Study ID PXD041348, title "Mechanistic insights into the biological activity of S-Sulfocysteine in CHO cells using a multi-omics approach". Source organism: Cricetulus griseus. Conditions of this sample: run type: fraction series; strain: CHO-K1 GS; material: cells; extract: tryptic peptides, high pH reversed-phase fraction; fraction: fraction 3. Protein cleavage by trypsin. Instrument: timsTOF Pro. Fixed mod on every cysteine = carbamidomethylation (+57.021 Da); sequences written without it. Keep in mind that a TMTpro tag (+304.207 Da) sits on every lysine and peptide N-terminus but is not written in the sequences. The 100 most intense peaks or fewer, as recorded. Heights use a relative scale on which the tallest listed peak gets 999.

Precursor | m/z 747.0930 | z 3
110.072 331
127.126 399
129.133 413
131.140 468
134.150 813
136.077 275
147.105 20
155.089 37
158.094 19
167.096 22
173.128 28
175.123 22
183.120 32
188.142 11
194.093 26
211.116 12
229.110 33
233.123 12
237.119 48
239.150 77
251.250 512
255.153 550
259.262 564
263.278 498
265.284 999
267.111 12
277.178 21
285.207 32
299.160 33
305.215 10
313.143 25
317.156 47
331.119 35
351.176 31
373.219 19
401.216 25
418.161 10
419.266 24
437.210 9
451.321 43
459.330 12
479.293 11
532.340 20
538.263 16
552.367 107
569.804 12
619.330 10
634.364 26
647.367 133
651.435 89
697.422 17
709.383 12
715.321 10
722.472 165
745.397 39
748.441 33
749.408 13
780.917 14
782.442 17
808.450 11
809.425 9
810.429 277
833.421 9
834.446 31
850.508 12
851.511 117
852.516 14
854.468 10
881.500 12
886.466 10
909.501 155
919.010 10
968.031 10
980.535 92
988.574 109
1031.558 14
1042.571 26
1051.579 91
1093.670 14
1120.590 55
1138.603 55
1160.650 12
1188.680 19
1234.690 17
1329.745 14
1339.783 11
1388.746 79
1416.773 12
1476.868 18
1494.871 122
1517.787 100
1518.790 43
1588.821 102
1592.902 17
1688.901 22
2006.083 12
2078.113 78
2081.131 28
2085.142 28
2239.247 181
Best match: NLDYVAASIHEAVTK
Confidence: very strong
Mass error: +3.0 ppm
Bonds covered: 13 of 14
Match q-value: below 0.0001
Observed mass: 2238.257 Da
Order not fixed by the main ion series: N1-L2
Annotation: 110.072 = H immonium; 127.126 = reporter ion; 129.133 = reporter ion; 131.140 = reporter ion; 134.150 = reporter ion; 136.077 = Y immonium; 305.215 = cleaved tag; 437.210 = int. HEAV; 451.321 = y1; 532.340 = b2; 552.367 = y2; 647.367 = b3; 651.435 = y3; 722.472 = y4; 810.429 = b4; 851.511 = y5; 852.516 = y5 isotope; 854.468 = y13 2+; 881.500 = a5; 886.466 = b14-NH3 2+; 909.501 = b5; 980.535 = b6; 988.574 = y6; 1051.579 = b7; 1120.590 = b8-H2O; 1138.603 = b8; 1188.680 = y8; 1388.746 = b10; 1517.787 = b11; 1518.790 = b11 isotope; 1588.821 = b12; 1592.902 = y12; 2239.247 = precursor